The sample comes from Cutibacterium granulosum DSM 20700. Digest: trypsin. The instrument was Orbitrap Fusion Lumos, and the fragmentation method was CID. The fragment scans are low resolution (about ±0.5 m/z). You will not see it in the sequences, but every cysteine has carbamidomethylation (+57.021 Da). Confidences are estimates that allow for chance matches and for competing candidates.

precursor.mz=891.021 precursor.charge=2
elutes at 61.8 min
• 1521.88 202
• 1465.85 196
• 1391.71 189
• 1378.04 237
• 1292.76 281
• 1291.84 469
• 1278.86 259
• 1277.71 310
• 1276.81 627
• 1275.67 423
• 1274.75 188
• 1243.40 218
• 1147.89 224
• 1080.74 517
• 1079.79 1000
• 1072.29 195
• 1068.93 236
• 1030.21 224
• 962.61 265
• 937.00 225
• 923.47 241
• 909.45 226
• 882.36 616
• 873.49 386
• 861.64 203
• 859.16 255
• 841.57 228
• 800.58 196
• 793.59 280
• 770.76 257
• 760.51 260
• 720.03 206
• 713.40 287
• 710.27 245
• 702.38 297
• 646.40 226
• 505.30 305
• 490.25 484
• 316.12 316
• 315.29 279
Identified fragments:
315.29: a(3)
490.25: b(4)
646.40: y(12)(2+)
702.38: b(6)
713.40: y(7)
720.03: y(13)(2+)
882.36: p-H2O(2+)
1079.79: y(10)
1080.74: y(10) 13C
1147.89: b(10)-H2O
1274.75: y(12)-NH3
1291.84: y(12)
1292.76: y(12) 13C
1378.04: b(12)
1521.88: b(14)
Assignment: ITQFPDPLRPIVGSLK
Confidence: very likely
Modifications: none
Monoisotopic mass: 1780.0247 Da
Bonds covered: 6 of 15
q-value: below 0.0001
Organism: Cutibacterium granulosum
Residues the ladder does not order: I1-Q3, P5-D6, P7-R9, P10-V12, G13-S14, L15-K16